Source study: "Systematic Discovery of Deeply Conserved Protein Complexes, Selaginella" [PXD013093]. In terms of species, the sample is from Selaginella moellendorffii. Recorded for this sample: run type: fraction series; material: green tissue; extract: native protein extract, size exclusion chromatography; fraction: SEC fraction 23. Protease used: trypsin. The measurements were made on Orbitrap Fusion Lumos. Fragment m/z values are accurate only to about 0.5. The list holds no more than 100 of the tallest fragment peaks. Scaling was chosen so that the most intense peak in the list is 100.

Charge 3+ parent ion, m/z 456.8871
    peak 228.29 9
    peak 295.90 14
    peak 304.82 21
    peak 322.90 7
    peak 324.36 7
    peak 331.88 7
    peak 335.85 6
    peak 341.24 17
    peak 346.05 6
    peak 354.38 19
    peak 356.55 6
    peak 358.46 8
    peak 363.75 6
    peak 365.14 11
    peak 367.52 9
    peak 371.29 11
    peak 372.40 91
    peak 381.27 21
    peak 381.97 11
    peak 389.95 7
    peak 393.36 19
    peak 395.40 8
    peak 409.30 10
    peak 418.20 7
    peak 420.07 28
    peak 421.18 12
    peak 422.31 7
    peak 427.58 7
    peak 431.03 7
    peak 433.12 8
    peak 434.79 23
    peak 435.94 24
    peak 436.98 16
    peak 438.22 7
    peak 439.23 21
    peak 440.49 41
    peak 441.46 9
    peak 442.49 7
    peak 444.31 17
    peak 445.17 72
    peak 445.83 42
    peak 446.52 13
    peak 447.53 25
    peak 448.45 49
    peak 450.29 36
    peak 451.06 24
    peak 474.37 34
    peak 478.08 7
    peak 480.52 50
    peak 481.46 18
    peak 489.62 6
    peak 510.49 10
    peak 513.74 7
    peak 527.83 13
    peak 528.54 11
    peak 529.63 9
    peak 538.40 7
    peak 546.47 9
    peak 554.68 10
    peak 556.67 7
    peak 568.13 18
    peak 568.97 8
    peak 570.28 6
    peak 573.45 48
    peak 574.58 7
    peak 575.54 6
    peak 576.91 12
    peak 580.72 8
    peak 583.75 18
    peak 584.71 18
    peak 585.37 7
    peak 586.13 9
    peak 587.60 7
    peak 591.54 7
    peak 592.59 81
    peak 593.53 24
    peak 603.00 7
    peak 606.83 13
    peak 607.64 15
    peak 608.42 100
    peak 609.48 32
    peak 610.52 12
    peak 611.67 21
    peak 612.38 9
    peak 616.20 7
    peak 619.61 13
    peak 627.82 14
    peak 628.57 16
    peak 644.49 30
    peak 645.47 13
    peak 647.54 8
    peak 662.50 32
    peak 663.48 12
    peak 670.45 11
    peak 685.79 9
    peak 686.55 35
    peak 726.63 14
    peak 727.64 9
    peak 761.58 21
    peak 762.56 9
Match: KFSDPSVQADM[Oxidation]K
Match probability: 98%
Other possibilities: none
Mass error: +0.3 ppm; Intensity explained: 18%; Bonds covered: 5 of 11; Observed mass: 1367.639 Da
Fragment assignments: b6^2 at 331.88, y6^2 at 354.38, y3 at 409.30, y8^2 at 446.52, y4 at 480.52, y4 M+1 at 481.46, y5 at 608.42, y5 M+1 at 609.48, b6 at 662.50, b6 M+1 at 663.48, b7 at 761.58, b7 M+1 at 762.56